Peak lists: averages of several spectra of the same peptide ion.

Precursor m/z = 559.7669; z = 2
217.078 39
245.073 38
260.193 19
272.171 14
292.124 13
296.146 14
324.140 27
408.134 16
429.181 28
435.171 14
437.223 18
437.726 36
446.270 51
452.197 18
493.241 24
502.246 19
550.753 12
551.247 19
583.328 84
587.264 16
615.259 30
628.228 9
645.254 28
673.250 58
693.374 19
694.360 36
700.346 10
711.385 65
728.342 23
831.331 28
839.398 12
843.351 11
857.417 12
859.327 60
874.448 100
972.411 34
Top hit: DEYQHWIK [99%]
Elemental formula: C52H71N13O15
Fragment assignments: a2 217.078, b2 245.073, y2 260.193, int(YQ) 292.124, int(HW-CO) 296.146, int(HW) 324.140, b3 408.134, int(YQH) 429.181, int(HWI) 437.223, y6^2 437.726, y3 446.270, int(QHW) 452.197, y7-H2O^2 493.241, y7^2 502.246, prec-H2O^2 550.753, prec-NH3^2 551.247, y4 583.328, int(YQHW) 615.259, a5 645.254, b5 673.250, y5-NH3 694.360, y5 711.385, a6 831.331, y6-NH3 857.417, b6 859.327, y6 874.448, b7 972.411

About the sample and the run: Sampled organism(s): Zea mays. Fragmentation: CID.